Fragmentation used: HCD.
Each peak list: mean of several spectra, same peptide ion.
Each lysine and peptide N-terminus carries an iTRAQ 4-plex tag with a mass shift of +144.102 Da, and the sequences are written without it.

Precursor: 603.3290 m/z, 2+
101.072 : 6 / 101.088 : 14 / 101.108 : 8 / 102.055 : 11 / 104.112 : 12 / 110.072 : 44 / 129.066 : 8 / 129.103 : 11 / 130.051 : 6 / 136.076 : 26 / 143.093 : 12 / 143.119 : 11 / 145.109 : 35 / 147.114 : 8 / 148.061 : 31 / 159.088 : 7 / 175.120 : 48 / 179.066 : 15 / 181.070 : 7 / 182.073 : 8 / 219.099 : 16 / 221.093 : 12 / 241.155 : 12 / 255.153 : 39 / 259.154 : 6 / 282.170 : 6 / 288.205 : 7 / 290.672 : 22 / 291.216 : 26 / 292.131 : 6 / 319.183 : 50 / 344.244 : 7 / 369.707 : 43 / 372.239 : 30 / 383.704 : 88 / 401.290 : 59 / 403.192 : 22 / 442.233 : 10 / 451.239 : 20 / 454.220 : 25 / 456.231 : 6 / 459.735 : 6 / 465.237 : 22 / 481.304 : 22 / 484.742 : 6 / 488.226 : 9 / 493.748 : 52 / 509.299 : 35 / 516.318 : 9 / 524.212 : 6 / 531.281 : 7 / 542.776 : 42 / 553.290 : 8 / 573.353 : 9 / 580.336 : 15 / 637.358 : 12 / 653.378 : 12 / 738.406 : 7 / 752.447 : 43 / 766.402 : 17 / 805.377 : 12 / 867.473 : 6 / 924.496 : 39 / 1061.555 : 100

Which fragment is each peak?
- 175.120: y1
- 288.205: y2
- 401.290: y3
- 516.318: y4
- 653.378: y5
- 752.447: y6
- 867.473: y7
- 924.496: y8
- 282.170: b1
- 454.220: b3
- 553.290: b4
- 805.377: b6
- 403.192: b6^2+
- 459.735: b7^2+
- 110.072: immonium H
- 145.109: cleaved tag

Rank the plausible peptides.
HGDVHDLLR
Reliability: very high

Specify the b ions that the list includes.
b1, b3, b4, b6 and b7.

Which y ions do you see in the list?
y1, y2, y3, y4, y5, y6, y7 and y8.

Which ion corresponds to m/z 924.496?
The peak at m/z 924.496 is the ion y8, which here means the last 8 residues (GDVHDLLR), charge 1+.